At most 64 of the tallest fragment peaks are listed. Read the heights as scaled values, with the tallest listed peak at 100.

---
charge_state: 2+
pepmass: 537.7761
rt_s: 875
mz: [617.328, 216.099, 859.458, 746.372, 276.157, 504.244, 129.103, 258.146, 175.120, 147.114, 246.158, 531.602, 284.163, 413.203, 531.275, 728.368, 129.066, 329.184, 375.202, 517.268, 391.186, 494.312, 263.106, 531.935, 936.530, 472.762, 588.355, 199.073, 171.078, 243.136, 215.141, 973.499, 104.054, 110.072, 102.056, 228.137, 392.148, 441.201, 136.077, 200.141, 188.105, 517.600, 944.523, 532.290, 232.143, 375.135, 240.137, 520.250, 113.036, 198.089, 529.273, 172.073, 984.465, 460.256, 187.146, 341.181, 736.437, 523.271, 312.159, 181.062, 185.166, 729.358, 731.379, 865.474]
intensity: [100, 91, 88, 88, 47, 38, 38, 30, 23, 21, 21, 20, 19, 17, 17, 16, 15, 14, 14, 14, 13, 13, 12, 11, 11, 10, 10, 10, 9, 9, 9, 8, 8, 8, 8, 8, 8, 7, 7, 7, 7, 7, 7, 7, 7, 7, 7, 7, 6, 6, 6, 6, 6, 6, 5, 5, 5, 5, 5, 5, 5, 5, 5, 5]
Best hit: TNLELEEAR
Match confidence: confident, 99%
Runners-up: none in contention
Mods: none
Chemical formula: C44H75N13O18
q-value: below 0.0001
From protein: Molybdopterin molybdenumtransferase (DEACI_0233, A0A8S0X148)
Residues: 3-11
Species: Acididesulfobacillus acetoxydans
Residues whose order the peaks leave open: none
Interpreted peaks: y1 +R = 175.120, y2 +A = 246.158, y3 +E = 375.202, y4 +E = 504.244, y5 +L = 617.328, y6 +E = 746.372, y7 +L = 859.458, y8 +N = 973.499, b2 +TN = 216.099, b3 +L = 329.184, y6-H2O = 728.368, b2-H2O = 198.089, b2-NH3 = 199.073, b3-NH3 = 312.159, b4-NH3 = 441.201, a2 = 188.105, internal NL-CO = 200.141, internal LE-CO = 215.141, internal NL = 228.137, internal LE = 243.136, imm(E) = 102.056

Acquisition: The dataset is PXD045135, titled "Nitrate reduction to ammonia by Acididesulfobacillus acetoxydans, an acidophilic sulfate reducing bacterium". Species of origin: Acididesulfobacillus acetoxydans. Sample conditions: strain: DSM 29876; material: cells; medium: anoxic basal medium with glycerol and yeast extract; time: mid-exponential phase; treatment: nitrate as electron acceptor (20 mM nitrate). The peptides come from proteins digested with trypsin. The mass spectrometer used was Orbitrap Exploris 480, with HCD as the fragmentation method.